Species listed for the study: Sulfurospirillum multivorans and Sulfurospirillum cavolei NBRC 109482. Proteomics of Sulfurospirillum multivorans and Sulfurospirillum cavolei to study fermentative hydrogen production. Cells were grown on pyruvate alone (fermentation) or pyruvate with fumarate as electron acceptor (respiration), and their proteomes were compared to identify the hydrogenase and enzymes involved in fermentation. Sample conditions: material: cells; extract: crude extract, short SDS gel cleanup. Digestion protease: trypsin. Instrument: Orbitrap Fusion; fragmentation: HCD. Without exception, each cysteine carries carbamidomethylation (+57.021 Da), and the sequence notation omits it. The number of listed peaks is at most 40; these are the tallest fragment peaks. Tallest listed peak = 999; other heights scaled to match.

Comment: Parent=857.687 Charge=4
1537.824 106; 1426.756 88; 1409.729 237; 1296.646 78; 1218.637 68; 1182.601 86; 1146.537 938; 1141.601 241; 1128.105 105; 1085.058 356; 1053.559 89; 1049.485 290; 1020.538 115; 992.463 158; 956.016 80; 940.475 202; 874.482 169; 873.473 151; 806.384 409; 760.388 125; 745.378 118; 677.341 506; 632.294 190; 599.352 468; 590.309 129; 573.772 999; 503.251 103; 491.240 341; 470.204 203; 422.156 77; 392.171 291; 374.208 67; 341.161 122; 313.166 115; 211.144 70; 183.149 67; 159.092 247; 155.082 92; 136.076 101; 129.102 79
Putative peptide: RVETLPEDLENLKPIYEELPGWESVVGCR
ID confidence: 99%
Competing matches: none found
PTMs: only the fixed ones
Theoretical neutral mass: 3426.7130 Da
Intensity explained: 92%
Cleavages seen: 19 of 28
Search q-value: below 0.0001
From protein: Adenylosuccinate synthetase (purA, A0AA86AP15)
Location: 348-376
Precursor neutral mass: 3426.719 Da
Order not shown by the fragments: R1-L5, P6-D8, P14-I15, G27-R29
Fragment assignments: 136.076 is immonium Y, 155.082 is int(PG), 159.092 is immonium W, 183.149 is int(LP-CO), 211.144 is int(LP), 341.161 is int(PGW), 374.208 is int(PIY), 392.171 is y3, 422.156 is int(YEE), 470.204 is int(PGWE), 491.240 is y4, 503.251 is int(PIYE), 573.772 is y10 2+, 590.309 is y5, 599.352 is b5, 632.294 is int(PIYEE), 677.341 is y6, 745.378 is int(PIYEEL), 806.384 is y7, 874.482 is b15 2+, 940.475 is b8, 956.016 is b16 2+, 992.463 is y8, 1020.538 is b17 2+, 1049.485 is y9, 1053.559 is b9, 1085.058 is b18 2+, 1141.601 is b19 2+, 1146.537 is y10, 1182.601 is b10, 1218.637 is b21 2+, 1296.646 is b11, 1409.729 is b12, 1537.824 is b13